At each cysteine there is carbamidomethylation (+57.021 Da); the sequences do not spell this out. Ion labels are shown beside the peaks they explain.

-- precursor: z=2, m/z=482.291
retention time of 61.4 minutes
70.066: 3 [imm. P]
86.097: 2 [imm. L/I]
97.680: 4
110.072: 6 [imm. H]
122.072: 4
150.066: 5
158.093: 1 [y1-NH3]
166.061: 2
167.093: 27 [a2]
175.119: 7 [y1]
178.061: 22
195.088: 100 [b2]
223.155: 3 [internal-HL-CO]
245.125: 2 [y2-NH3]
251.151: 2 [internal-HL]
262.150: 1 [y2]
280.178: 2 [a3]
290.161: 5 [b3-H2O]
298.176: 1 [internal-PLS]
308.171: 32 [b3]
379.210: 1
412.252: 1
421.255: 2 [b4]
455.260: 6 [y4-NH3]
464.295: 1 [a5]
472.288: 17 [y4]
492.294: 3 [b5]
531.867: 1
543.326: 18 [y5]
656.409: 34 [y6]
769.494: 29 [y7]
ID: GHLLAPLSR
How sure: 0.99
Competing matches: none
Mods: none; Theoretical neutral mass: 962.5661 Da; Species: Leishmania tarentolae; Order taken from the database: G1-H2, P6-L7

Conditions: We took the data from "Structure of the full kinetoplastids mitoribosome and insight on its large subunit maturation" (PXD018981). Species listed for the study: Leishmania tarentolae and Trypanosoma cruzi cruzi. Enzyme used for proteolysis: trypsin. What were the spectra measured on? Q Exactive.